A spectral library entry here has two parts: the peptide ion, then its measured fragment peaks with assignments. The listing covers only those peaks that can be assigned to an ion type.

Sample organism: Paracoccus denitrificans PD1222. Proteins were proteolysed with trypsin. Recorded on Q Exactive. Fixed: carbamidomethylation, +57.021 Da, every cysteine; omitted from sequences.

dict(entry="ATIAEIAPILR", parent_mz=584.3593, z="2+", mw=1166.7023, peaks=[
    (84.045,2,"imm. E-H2O"),
    (86.097,100,"imm. L/I"),
    (102.056,2,"imm. E"),
    (145.097,6,"a2"),
    (155.082,4,"b2-H2O"),
    (157.134,6,"int(IA-CO)"),
    (158.091,2,"y1-NH3"),
    (169.097,2,"int(AP)"),
    (173.092,11,"b2"),
    (175.119,15,"y1"),
    (183.078,2,"int(AE-H2O)"),
    (185.129,10,"int(IA)"),
    (201.087,5,"int(AE)"),
    (211.145,2,"int(PI)"),
    (243.133,2,"int(EI)"),
    (268.166,23,"b3-H2O"),
    (286.176,8,"b3"),
    (314.171,8,"int(IAE)"),
    (339.202,1,"b4-H2O"),
    (357.216,2,"b4"),
    (468.244,2,"b5-H2O"),
    (481.314,2,"y4-NH3"),
    (486.258,2,"b5"),
    (498.343,17,"y4"),
    (569.377,33,"y5"),
    (682.462,25,"y6"),
    (811.504,25,"y7"),
    (882.541,36,"y8"),
    (995.626,3,"y9")
])
Confidence: very strong, 99%

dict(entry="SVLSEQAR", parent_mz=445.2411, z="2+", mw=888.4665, peaks=[
    (72.082,10,"imm. V"),
    (84.045,1,"imm. E-H2O"),
    (86.097,38,"imm. L/I"),
    (159.113,100,"a2"),
    (173.129,3,"int(LS-CO)"),
    (175.119,6,"y1"),
    (187.108,39,"b2"),
    (201.123,4,"int(LS)"),
    (246.157,2,"y2"),
    (300.192,2,"b3"),
    (352.191,1,"y6++"),
    (357.187,1,"y3-NH3"),
    (374.214,5,"y3"),
    (503.258,9,"y4"),
    (572.280,1,"y5-H2O"),
    (590.290,34,"y5"),
    (685.368,2,"y6-H2O"),
    (686.353,2,"y6-NH3"),
    (703.374,46,"y6")
])
Confidence: very strong, 99%

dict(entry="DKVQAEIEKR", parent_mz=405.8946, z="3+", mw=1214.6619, peaks=[
    (84.045,34,"imm. E-H2O"),
    (84.082,60,"imm. K-NH3"),
    (86.097,100,"imm. L/I"),
    (88.040,11,"a1"),
    (101.072,8,"imm. Q"),
    (102.056,56,"imm. E"),
    (112.088,8,"imm. R-NH3"),
    (143.598,7,"y2-NH3++"),
    (158.092,8,"y1-NH3"),
    (175.119,60,"y1"),
    (183.077,6,"int(AE-H2O)"),
    (201.087,9,"int(AE)"),
    (207.627,6,"y3-H2O++"),
    (226.119,34,"b2-H2O"),
    (227.102,6,"b2-NH3"),
    (228.134,31,"int(VQ)"),
    (244.129,21,"b2"),
    (273.174,21,"y4++"),
    (299.171,7,"int(VQA)"),
    (303.214,53,"y2"),
    (325.187,14,"b3-H2O"),
    (328.690,11,"y5-H2O++"),
    (343.198,14,"b3"),
    (367.552,11,"y9+++"),
    (399.891,7,"precursor-H2O+++"),
    (400.224,9,"precursor-NH3+++"),
    (414.246,9,"y3-H2O"),
    (428.235,26,"y7-H2O++"),
    (428.732,43,"y7-NH3++"),
    (432.257,57,"y3"),
    (437.245,15,"y7++"),
    (471.258,9,"b4"),
    (486.778,25,"y8++"),
    (525.268,9,"b5-NH3"),
    (542.293,12,"b5"),
    (545.341,45,"y4"),
    (656.379,7,"y5-H2O"),
    (671.333,8,"b6"),
    (674.384,22,"y5"),
    (745.420,43,"y6"),
    (856.448,6,"y7-NH3"),
    (873.479,6,"y7")
])
Confidence: very strong, 99%